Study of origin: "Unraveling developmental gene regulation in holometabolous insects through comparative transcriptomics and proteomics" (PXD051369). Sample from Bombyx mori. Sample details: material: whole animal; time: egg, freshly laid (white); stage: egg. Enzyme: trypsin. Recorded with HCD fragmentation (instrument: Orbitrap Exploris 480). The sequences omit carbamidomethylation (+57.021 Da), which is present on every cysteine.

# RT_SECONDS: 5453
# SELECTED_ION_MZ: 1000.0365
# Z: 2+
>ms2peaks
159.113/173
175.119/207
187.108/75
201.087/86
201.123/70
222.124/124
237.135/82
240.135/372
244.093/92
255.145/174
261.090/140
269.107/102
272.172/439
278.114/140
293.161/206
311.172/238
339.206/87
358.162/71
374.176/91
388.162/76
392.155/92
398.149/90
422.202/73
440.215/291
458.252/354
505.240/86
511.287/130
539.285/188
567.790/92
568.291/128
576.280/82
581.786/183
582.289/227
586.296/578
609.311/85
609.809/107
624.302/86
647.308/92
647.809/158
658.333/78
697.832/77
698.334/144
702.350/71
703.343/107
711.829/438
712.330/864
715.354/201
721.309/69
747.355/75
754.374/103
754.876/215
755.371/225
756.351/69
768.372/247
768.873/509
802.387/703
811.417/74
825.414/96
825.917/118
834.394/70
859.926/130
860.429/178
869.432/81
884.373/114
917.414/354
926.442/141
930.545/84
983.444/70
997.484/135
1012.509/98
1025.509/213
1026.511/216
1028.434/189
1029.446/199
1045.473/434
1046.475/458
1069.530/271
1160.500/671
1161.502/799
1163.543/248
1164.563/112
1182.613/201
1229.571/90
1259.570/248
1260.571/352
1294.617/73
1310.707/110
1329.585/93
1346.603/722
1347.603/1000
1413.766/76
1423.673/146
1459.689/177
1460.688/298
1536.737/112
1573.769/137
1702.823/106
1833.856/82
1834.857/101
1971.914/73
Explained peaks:
y5 586.296
y10 1069.530
y1 175.119
y11 1182.613
b2-NH3 261.090
b2 278.114
y5-H2O 568.291
y12 1310.707
y9 1012.509
b3 392.155
b4 505.240
b8 930.545
b5 576.280
b13 1413.766
First choice: NYNLALKLGPTLDPANER (0.90)
Mods: none
Chemical formula: C88H143N25O28
Theoretical neutral mass: 1998.0534 Da
Neutral mass: 1998.058 Da